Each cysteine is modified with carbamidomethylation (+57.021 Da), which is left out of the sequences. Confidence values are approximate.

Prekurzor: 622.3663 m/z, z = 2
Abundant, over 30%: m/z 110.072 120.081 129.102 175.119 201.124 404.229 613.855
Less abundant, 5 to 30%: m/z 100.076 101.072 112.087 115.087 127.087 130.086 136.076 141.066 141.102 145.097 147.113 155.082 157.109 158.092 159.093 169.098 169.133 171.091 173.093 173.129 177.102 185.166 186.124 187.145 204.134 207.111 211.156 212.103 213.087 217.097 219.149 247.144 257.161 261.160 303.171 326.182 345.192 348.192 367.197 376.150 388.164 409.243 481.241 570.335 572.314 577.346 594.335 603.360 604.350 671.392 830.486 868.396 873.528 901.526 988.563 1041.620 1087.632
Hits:
1. RVGFIVTGAPAR (0.99)
Mods: none | Elemental formula: C56H94N18O14 | Calculated mass: 1242.7197 Da | Precursor mass error: -1.3 ppm | Cleavages seen: 7 of 11 | From protein: Aminomethyltransferase (NCU02727, Q7SGC2) | Protein positions: 392-403 | Organism: Neurospora crassa
Peak assignments:
112.087  imm(R-NH3)
120.081  imm(F)
157.109  y1-H2O
158.092  y1-NH3
175.119  y1
326.182  y3-NH3
572.314  y6
613.855  prec-NH3++
671.392  y7
830.486  b8
873.528  a9
901.526  b9
988.563  y10
1087.632  y11

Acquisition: The sample is from Neurospora crassa. The sample: strain: FGSC 2489; genotype: wild type; medium: Vogel's salts, pre-grown on 2% sucrose; treatment: glucomannodextrins; dose: 2 mM; time: 2 minute. enzyme=trypsin. MS instrument: Q Exactive.